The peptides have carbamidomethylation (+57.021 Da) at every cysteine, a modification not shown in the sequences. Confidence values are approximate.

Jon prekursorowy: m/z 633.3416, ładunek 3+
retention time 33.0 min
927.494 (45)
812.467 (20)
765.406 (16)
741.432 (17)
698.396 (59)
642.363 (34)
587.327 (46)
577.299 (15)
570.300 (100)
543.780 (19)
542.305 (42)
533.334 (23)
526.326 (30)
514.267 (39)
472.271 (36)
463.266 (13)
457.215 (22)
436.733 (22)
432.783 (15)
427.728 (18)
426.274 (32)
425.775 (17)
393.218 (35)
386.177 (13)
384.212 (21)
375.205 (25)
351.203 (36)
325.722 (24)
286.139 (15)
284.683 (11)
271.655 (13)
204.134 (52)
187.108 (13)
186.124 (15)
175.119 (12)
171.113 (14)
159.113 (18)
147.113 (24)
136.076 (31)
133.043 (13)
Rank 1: GGRDALKSSVDAVKYFGK (confidence 99%)
Elemental formula: C84H136N24O26 | Monoisotopic mass: 1897.0058 Da | Precursor mass error: -1.5 ppm | Explained intensity: 68% | Cleavages seen: 14 of 17 | Protein's organism: Homo sapiens | Precursor neutral mass: 1897.003 Da
Interpreted peaks:
- 147.113: y1
- 204.134: y2
- 351.203: y3
- 514.267: y4
- 642.363: y5
- 741.432: y6
- 812.467: y7
- 927.494: y8
- 386.177: b4
- 457.215: b5
- 570.300: b6
- 698.396: b7
- 393.218: b8 2+
- 436.733: b9 2+
- 543.780: b11 2+
- 186.124: y2-H2O
- 187.108: y2-NH3
- 384.212: b8-H2O 2+
- 427.728: b9-H2O 2+
- 765.406: b15-H2O 2+
- 542.305: a6
- 171.113: int(AV)
- 286.139: int(VDA)
- 136.076: immonium Y

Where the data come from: Derived from Homo sapiens. The sample: strain: primary adipose-derived stem cells; medium: StemPro E8 serum- and albumin-free medium; time: 24 h preconditioning; method: nanoUPLC C18 reversed phase, Q Exactive Plus, positive mode, label-free. Fragmented using HCD.